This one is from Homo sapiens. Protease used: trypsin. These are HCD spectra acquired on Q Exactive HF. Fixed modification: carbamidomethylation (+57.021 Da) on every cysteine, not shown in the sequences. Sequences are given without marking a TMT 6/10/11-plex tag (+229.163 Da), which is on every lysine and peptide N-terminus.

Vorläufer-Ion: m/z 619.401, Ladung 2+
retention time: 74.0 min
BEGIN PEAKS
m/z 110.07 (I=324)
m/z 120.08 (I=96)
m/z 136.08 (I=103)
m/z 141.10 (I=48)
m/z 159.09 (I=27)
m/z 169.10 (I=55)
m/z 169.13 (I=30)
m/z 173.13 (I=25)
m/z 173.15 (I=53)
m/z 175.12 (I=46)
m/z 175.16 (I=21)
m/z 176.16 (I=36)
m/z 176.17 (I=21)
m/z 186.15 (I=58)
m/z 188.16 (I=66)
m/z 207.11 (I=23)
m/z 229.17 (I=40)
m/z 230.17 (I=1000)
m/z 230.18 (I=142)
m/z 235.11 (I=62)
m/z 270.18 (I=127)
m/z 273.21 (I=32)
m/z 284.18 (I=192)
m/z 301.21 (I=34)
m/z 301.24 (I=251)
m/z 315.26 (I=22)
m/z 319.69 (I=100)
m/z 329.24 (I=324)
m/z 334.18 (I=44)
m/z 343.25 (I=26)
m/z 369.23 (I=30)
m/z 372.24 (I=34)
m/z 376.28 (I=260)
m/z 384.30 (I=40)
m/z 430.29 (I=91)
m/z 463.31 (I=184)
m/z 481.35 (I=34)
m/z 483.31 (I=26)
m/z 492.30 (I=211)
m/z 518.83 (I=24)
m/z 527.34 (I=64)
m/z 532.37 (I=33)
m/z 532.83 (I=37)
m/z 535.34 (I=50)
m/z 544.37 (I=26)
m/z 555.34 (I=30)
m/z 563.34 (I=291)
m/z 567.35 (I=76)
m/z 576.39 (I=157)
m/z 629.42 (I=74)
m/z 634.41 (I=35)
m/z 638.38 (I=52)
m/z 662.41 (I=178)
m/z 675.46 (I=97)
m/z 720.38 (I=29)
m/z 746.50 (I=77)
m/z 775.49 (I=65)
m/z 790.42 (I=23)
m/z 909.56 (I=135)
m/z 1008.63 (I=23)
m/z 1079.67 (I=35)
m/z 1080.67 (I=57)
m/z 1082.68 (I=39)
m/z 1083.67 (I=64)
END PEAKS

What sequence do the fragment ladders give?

Taking the precursor at m/z 619.401 with its charge of 2+, we get a neutral mass of 1236.787 Da.

y ladder (C-terminus first), start = water + proton (19.018):
y1 376.28: +357.26 = K(+229.16)
y2 463.31: +87.03 = S
y3 576.39: +113.08 = L/I
y4 675.46: +99.07 = V
y5 746.50: +71.04 = A
y6 909.56: +163.06 = Y
From the last y ion up to MH+: 328.23 = V with the terminal +229.16

b series, N-terminal residue first, counted from a proton (1.007):
b1 329.24: +328.23 = V with the terminal +229.16
b2 492.30: +163.06 = Y
b3 563.34: +71.04 = A
b4 662.41: +99.07 = V
b5 775.49: +113.08 = L/I
From: last b ion; to: whole peptide (MH+ - H2O); difference: 444.29 = a gap (could be K(+229.16) + S, in either order)

VYAVLSK is the matched peptide, and its calculated mass is 1236.785 Da. Note that the steps do not separate L from I.

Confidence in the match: very strong, 99%
Fragment matches:
ion	m/z
y1	376.28
y2	463.31
y3	576.39
y4	675.46
y5	746.50
y6	909.56
b1	329.24
b2	492.30
b3	563.34
b4	662.41
b5	775.49
a1	301.24
a3	535.34
a4	634.41
internal YAV	334.18
imm Y	136.08
whole tag	230.17